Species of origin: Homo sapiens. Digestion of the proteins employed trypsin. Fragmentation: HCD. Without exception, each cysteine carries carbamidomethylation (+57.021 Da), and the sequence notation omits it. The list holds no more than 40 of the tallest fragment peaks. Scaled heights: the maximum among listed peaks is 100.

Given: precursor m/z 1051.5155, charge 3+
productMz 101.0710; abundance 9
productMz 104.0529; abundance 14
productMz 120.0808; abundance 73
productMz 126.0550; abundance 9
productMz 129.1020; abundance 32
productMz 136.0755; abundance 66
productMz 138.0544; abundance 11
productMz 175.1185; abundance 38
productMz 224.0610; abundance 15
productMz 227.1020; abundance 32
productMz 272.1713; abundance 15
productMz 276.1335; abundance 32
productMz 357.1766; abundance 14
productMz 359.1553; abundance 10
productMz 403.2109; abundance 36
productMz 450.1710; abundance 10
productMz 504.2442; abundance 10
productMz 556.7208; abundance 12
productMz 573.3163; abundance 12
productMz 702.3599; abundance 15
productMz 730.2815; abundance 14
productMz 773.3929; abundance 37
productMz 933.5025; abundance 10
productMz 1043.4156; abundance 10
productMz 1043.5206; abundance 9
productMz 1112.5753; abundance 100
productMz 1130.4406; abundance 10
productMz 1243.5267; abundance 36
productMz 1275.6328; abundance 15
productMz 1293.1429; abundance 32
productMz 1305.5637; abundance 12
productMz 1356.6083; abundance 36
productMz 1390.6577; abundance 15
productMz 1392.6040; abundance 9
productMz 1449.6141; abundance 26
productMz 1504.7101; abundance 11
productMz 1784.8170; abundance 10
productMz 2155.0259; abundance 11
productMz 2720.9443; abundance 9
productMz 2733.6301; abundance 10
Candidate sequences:
- QRDSEMGQQSLLFQIDYPEIAEGIMPR as its M+1 isotope (confidence 85%)
Mods: none | Explained intensity: 72% | Bond coverage: 9 of 26 | Neutral mass: 3151.525 Da (M+1 peak)
Peaks accounted for:
175.1185 → y1+
272.1713 → y2+
403.2109 → y3+
573.3163 → y5+
702.3599 → y6+
773.3929 → y7+
1112.5753 → y10+
1275.6328 → y11+
1390.6577 → y12+
730.2815 → b6-NH3+
1043.4156 → b9-NH3+
1130.4406 → b10-NH3+
1243.5267 → b11-NH3+
1356.6083 → b12-NH3+
101.0710 → a1+
227.1020 → internal PE
276.1335 → internal FQ
357.1766 → internal QID
504.2442 → internal FQID
104.0529 → imm. M
120.0808 → imm. F
136.0755 → imm. Y